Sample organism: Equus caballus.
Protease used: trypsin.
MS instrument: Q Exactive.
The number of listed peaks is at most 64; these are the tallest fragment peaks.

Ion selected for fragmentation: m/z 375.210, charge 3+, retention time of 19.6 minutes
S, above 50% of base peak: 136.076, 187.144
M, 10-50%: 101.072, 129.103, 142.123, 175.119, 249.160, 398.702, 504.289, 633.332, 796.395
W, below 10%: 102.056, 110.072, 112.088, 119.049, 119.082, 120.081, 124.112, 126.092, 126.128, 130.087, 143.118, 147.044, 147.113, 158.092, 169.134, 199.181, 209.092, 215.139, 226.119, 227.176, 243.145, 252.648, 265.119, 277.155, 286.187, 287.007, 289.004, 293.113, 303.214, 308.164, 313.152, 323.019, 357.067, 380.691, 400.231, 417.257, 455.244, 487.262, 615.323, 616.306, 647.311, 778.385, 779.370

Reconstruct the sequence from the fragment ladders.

The uncharged mass of the precursor at m/z 375.210 (3+) is 1122.608 Da.

Start at 19.018 (water plus a proton) and follow the y series from the C-terminus:
y1 175.119: +156.101 = R
y2 303.214: +128.095 = K
y3 417.257: +114.043 = N
y4 504.289: +87.032 = S
y5 633.332: +129.043 = E
y6 796.395: +163.063 = Y
MH+ exceeds the last y ion by 327.22, corresponding to residues left unassigned

Sequence with mass gaps: [327.22 Da]YESNKR.

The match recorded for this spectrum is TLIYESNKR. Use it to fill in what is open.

TLI weighs 327.216, for the gap of 327.22.
Calculated mass 1122.603 Da; observed 1122.608 Da.

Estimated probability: 99%
Identified fragments: 102.06 imm. E; 112.09 imm. R-NH3; 136.08 imm. Y; 158.09 y1-NH3; 175.12 y1; 187.14 a2; 199.18 int LI-CO; 215.14 b2; 227.18 int LI; 243.15 int NK; 249.16 int IY-CO; 252.65 y4(2+); 265.12 int YE-CO; 277.16 int IY; 286.19 y2-NH3; 293.11 int YE; 303.21 y2; 308.16 y5-H2O(2+); 398.70 y6(2+); 400.23 y3-NH3; 417.26 y3; 455.24 y7(2+); 487.26 y4-NH3; 504.29 y4; 615.32 y5-H2O; 616.31 y5-NH3; 633.33 y5; 778.39 y6-H2O; 779.37 y6-NH3; 796.40 y6